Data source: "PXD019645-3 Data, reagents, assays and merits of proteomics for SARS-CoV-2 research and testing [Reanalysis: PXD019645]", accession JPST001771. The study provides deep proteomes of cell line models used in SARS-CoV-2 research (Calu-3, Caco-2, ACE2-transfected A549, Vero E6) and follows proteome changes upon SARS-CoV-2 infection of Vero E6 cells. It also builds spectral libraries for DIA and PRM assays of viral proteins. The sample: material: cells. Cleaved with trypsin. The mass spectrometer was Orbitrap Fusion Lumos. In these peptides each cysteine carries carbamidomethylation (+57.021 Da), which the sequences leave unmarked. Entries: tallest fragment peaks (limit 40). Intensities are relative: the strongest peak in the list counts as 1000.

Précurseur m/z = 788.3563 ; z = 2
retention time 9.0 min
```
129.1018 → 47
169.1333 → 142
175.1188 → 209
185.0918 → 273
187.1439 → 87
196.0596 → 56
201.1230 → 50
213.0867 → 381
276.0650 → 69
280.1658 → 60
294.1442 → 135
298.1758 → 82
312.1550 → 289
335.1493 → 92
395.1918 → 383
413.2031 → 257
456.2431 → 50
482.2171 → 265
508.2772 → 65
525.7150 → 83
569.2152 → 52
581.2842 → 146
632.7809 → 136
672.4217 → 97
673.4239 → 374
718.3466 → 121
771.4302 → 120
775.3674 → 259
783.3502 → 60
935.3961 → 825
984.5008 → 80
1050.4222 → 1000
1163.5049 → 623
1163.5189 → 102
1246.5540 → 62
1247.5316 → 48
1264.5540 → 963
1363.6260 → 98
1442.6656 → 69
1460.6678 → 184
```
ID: DPVTIDCGHVFCR (99%)
Calculated monoisotopic mass: 1574.6970 Da; Error: +0.7 ppm; Cleavages seen: 12 of 12; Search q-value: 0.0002; Residues whose order the peaks leave open: none
Peak assignments: 175.12 [y1]; 185.09 [a2]; 201.12 [int VT]; 213.09 [b2]; 276.07 [int DC]; 280.17 [int PVT-H2O]; 294.14 [b3-H2O]; 298.18 [int PVT]; 312.16 [b3]; 335.15 [y2]; 395.19 [b4-H2O]; 413.20 [b4]; 482.22 [y3]; 508.28 [b5-H2O]; 525.72 [y8^2]; 581.28 [y4]; 632.78 [y10^2]; 718.35 [y5]; 775.37 [y6]; 935.40 [y7]; 1050.42 [y8]; 1163.50 [y9]; 1246.55 [y10-H2O]; 1247.53 [y10-NH3]; 1264.55 [y10]; 1363.63 [y11]; 1442.67 [y12-H2O]; 1460.67 [y12]